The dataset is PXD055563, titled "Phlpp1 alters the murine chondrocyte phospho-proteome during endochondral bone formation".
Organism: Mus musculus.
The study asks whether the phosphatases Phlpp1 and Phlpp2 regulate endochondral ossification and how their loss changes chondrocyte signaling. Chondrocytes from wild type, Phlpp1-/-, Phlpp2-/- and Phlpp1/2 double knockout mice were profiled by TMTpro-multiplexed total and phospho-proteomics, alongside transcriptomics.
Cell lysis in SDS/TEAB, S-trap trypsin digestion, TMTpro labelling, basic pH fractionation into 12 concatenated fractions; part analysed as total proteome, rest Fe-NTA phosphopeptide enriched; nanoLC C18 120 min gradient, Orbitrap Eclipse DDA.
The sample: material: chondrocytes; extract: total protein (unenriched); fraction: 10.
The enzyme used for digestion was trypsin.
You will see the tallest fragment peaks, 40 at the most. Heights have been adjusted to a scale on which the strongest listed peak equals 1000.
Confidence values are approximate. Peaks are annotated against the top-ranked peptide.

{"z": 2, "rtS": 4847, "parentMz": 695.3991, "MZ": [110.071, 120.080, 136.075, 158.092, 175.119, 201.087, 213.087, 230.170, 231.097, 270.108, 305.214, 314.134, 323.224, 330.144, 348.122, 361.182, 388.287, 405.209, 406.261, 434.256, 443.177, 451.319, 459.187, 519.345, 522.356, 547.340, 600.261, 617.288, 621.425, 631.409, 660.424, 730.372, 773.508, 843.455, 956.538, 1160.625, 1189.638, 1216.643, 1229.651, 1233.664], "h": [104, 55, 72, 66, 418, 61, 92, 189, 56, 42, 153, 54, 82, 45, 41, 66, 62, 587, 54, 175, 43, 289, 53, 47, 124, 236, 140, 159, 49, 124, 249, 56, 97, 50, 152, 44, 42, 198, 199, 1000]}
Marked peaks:
* 175.119 = y1 +R
* 405.209 = y3 +TE
* 617.288 = y5 +PD
* 730.372 = y6 +L
* 843.455 = y7 +L
* 956.538 = y8 +L
* 434.256 = b1 +[+304.2071]-E
* 547.340 = b2 +L
* 660.424 = b3 +L
* 773.508 = b4 +L
* 158.092 = y1-NH3
* 600.261 = y5-NH3
* 406.261 = a1
* 519.345 = a2
* 213.087 = PD internal
* 231.097 = TE internal
* 314.134 = PDT internal
* 443.177 = PDTE internal
* 305.214 = tag ion
Shortlist:
  [+304.2071]-ELLLPDTER (99%)
Mods: a TMTpro tag on the N-terminus
Elemental formula: C55[13C]7H105N13[15N]2O20
Calculated monoisotopic mass: 1388.7836 Da
From protein: Importin-4 (Ipo4, Q8VI75)
Location: 12-20